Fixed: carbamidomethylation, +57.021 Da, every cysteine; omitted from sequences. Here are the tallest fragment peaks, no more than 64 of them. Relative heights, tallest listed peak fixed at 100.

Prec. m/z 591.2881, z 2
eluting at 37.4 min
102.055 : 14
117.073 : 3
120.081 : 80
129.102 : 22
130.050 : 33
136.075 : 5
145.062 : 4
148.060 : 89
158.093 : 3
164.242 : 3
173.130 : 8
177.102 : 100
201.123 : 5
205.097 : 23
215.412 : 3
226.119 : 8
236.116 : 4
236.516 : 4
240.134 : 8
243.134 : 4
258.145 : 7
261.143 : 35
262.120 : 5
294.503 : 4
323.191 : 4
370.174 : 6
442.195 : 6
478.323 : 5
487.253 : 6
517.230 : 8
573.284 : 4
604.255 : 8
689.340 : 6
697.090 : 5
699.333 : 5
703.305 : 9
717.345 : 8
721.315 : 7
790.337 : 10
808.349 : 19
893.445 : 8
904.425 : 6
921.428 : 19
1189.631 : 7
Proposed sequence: GFGSDKESILE [near certain, 99%]
Mods: none; Theoretical neutral mass: 1180.5612 Da; Mass error: +0.4 ppm; Matched intensity: 76%; Cleavages seen: 6 of 10; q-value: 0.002; Neutral mass: 1180.562 Da; Termini: one end was not made by the enzyme; Residues whose order the peaks leave open: G1-F2, S4-E7
Fragment ions:
mz,ion
177.102,a2
148.060,y1
120.081,Imm-F
261.143,y2
130.050,y1-H2O
205.097,b2
808.349,b8
921.428,b9
102.055,Imm-E
790.337,b8-H2O
703.305,b7-H2O
173.130,int SI-CO
240.134,int KE-H2O
721.315,b7
258.145,int KE
201.123,int SI
262.120,b3
145.062,int GS
243.134,y2-H2O

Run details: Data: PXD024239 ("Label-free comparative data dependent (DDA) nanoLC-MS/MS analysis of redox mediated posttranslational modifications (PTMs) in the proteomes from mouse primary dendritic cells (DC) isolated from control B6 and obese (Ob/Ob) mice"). Organism(s): Mus musculus. The protein sample was treated with trypsin for digestion. Tandem mass spectra were obtained on Q Exactive HF.